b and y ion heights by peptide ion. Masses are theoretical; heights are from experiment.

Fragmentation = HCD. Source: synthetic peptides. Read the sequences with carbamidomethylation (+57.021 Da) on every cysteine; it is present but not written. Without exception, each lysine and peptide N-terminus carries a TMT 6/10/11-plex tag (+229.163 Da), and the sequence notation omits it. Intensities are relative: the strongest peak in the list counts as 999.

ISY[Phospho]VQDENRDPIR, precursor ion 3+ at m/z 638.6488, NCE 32
```
1. 385.256[999] (y3)
2. 765.345[859] (b10^2)
3. 175.119[230] (y1)
4. 450.238[230] (y7^2)
5. 385.717[120] (y6^2)
6. 870.414[80] (b12^2)
7. 1015.470[70] (b6)
8. 343.254[60] (b1)
9. 507.752[40] (y8^2)
10. 673.316[40] (b3)
11. 707.832[40] (b9^2)
12. 772.384[40] (b4)
13. 786.346[30] (y12^2)
14. 430.286[20] (b2)
15. 500.283[20] (y4)
16. 813.872[20] (b11^2)
17. 900.443[20] (b5)
18. 1144.512[20] (b7)
19. 328.696[10] (y5^2)
```

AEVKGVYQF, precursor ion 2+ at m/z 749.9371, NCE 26
```
1. 667.398[999] (b8^2)
2. 603.368[480] (b7^2)
3. 521.837[390] (b6^2)
4. 430.250[140] (b2)
5. 443.792[130] (b4^2)
6. 970.556[120] (y6)
7. 1042.666[120] (b6)
8. 1069.624[100] (y7)
9. 1198.667[100] (y8)
10. 1205.729[90] (b7)
11. 301.207[80] (b1)
12. 529.318[70] (b3)
13. 886.576[70] (b4)
14. 472.302[60] (b5^2)
15. 294.145[40] (y2)
16. 457.208[30] (y3)
17. 943.598[30] (b5)
```

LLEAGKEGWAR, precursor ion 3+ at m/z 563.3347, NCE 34
```
1. 175.119[999] (y1)
2. 628.884[779] (b8^2)
3. 343.254[699] (b1)
4. 673.375[609] (y10^2)
5. 489.257[589] (y4)
6. 585.381[539] (b3)
7. 552.312[509] (y8^2)
8. 757.443[460] (b10^2)
9. 600.374[430] (b7^2)
10. 456.338[390] (b2)
11. 721.924[380] (b9^2)
12. 535.852[310] (b6^2)
13. 616.833[240] (y9^2)
14. 656.418[140] (b4)
15. 1103.616[120] (y8)
16. 246.156[110] (y2)
17. 618.299[110] (y5)
18. 713.440[100] (b5)
19. 516.793[90] (y7^2)
20. 1232.658[90] (y9)
21. 1032.579[70] (y7)
22. 432.235[50] (y3)
23. 1345.743[50] (y10)
24. 488.282[30] (y6^2)
25. 975.557[20] (y6)
```

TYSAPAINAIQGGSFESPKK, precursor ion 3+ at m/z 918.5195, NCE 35
```
1. 820.440[999] (b6)
2. 652.350[919] (b4)
3. 830.586[519] (y3)
4. 1394.804[450] (y9)
5. 933.524[410] (b7)
6. 581.313[390] (b3)
7. 917.618[340] (y4)
8. 1118.604[340] (b9)
9. 376.276[310] (y1)
10. 1522.863[260] (y10)
11. 1047.567[250] (b8)
12. 459.313[240] (y4^2)
13. 331.218[200] (b1)
14. 494.281[190] (b2)
15. 761.935[170] (y10^2)
16. 697.906[160] (y9^2)
17. 1046.661[160] (y5)
18. 415.797[150] (y3^2)
19. 1051.604[150] (y16^2)
20. 1231.688[150] (b10)
21. 818.477[140] (y11^2)
22. 1280.761[120] (y7)
23. 1337.783[120] (y8)
24. 1193.729[110] (y6)
25. 597.368[90] (y6^2)
26. 1635.947[90] (y11)
27. 523.834[70] (y5^2)
28. 749.403[70] (b5)
29. 640.884[60] (y7^2)
30. 669.395[60] (y8^2)
31. 853.996[60] (y12^2)
32. 1359.747[60] (b11)
33. 911.017[50] (y13^2)
34. 733.534[40] (y2)
35. 967.559[40] (y14^2)
36. 1821.027[40] (y13)
37. 1087.123[30] (y17^2)
38. 1130.639[20] (y18^2)
39. 1189.641[20] (b19^2)
40. 1706.984[20] (y12)
```

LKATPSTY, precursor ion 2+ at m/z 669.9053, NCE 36
```
1. 436.802[999] (b4^2)
2. 528.845[619] (b6^2)
3. 872.597[430] (b4)
4. 771.549[280] (b3)
5. 579.368[270] (b7^2)
6. 700.512[220] (b2)
7. 467.214[210] (y4)
8. 283.129[200] (y2)
9. 343.254[160] (b1)
10. 182.081[120] (y1)
11. 996.556[120] (y7)
12. 1056.682[70] (b6)
13. 370.161[30] (y3)
14. 485.328[30] (b5^2)
15. 568.261[30] (y5)
16. 1157.729[20] (b7)
```

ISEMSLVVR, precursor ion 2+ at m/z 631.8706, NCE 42
```
1. 175.119[999] (y1)
2. 777.401[509] (b5)
3. 890.485[320] (b6)
4. 343.254[300] (b1)
5. 920.487[300] (y8)
6. 559.329[270] (b3)
7. 690.369[230] (b4)
8. 704.412[190] (y6)
9. 989.554[130] (b7)
10. 274.187[110] (y2)
11. 417.231[110] (y7^2)
12. 1088.622[100] (b8)
13. 486.340[70] (y4)
14. 373.256[50] (y3)
15. 833.455[40] (y7)
```

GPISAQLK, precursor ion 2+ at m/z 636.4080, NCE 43
```
1. 376.276[999] (y1)
2. 287.192[799] (b1)
3. 783.456[639] (b6)
4. 584.361[539] (b4)
5. 489.360[519] (y2)
6. 775.488[519] (y5)
7. 655.398[420] (b5)
8. 497.328[400] (b3)
9. 617.418[350] (y3)
10. 688.456[270] (y4)
11. 985.624[180] (y7)
12. 384.244[170] (b2)
13. 896.540[170] (b7)
14. 888.572[50] (y6)
```

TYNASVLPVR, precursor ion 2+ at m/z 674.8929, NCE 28
```
1. 978.546[999] (b7)
2. 175.119[967] (y1)
3. 865.462[536] (b6)
4. 331.218[473] (b1)
5. 371.240[379] (y3)
6. 1174.667[347] (b9)
7. 1018.568[315] (y9)
8. 670.425[231] (y6)
9. 855.505[221] (y8)
10. 766.393[210] (b5)
11. 679.361[200] (b4)
12. 494.281[179] (b2)
13. 608.324[179] (b3)
14. 741.462[147] (y7)
15. 484.324[105] (y4)
16. 583.393[63] (y5)
```

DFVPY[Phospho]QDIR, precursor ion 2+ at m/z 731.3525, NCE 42
```
1. 288.203[999] (y2)
2. 492.266[490] (b2)
3. 345.197[440] (b1)
4. 591.334[380] (b3)
5. 175.119[350] (y1)
6. 871.371[70] (y6)
7. 1117.508[40] (y8)
8. 403.230[30] (y3)
9. 688.387[20] (b4)
10. 970.439[20] (y7)
11. 531.289[10] (y4)
12. 931.416[10] (b5)
13. 1174.502[10] (b7)
```

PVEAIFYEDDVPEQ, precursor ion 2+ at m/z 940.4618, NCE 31
```
1. 373.172[999] (y3)
2. 1408.683[350] (b10)
3. 739.455[290] (b5)
4. 886.524[240] (b6)
5. 147.076[190] (y1)
6. 626.371[150] (b4)
7. 1507.752[130] (b11)
8. 555.334[90] (b3)
9. 1049.587[80] (b7)
10. 276.119[70] (y2)
11. 1178.630[50] (b8)
12. 1293.656[50] (b9)
13. 426.291[40] (b2)
14. 472.240[10] (y4)
```